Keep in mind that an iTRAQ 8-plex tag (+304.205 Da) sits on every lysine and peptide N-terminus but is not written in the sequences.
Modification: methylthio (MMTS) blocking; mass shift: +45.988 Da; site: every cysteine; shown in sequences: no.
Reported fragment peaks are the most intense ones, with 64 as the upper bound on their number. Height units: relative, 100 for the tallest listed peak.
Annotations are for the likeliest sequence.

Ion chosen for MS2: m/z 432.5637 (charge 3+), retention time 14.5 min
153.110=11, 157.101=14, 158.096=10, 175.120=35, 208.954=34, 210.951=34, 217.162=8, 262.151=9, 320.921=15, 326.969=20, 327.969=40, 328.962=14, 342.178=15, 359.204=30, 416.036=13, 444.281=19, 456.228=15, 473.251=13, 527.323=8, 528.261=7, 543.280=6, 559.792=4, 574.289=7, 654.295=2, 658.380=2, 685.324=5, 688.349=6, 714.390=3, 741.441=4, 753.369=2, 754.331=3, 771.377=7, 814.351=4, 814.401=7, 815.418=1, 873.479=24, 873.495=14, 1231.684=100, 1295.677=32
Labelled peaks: y1 +R = 175.120, y2 +S = 262.151, y3 +P = 359.204, y4 +N = 473.251, y5 +T = 574.289, y6 +N = 688.349, y3-NH3 = 342.178, y4-NH3 = 456.228, y7-CH4SO = 771.377, parent = 1295.677
Likeliest peptide: RM[Oxidation]NTNPSR (99%)
Modified residues: oxidation on M2
Error: -2.0 ppm
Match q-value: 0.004
Species: Homo sapiens
Order taken from the database: R1-M2

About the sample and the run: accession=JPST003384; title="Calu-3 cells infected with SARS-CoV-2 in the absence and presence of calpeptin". The biological source of the sample is Homo sapiens. Conditions of this sample: strain: Calu-3; material: cells. The protease here was trypsin. The spectra were recorded on TripleTOF 5600.